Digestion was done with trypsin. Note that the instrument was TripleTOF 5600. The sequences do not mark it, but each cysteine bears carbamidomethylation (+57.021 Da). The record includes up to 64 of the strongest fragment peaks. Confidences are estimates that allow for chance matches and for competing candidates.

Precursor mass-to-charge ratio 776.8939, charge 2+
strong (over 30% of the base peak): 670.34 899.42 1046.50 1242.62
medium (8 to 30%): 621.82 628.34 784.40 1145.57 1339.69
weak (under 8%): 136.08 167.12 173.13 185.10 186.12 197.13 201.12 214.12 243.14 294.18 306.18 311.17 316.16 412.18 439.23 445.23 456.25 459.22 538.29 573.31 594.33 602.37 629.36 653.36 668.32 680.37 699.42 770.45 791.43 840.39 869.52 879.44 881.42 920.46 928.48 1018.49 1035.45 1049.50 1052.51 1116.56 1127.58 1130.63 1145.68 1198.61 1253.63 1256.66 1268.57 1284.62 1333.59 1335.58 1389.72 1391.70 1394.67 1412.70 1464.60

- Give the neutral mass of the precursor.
  1551.773 Da = 2 × (m/z − 1.00728).

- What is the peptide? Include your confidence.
  VNPPVFDMTTYLR [99%]

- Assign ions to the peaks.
  Y immonium (136.08), a(2) (186.12), b(2) (214.12), internal PPV (294.18), b(3) (311.17), internal PVFD (459.22), y(10)^2+ (621.82), y(5) (653.36), y(11)^2+ (670.34), y(6) (784.40), y(7)-H2O (881.42), y(7) (899.42), y(8) (1046.50), y(9) (1145.57), y(10) (1242.62), y(11) (1339.69)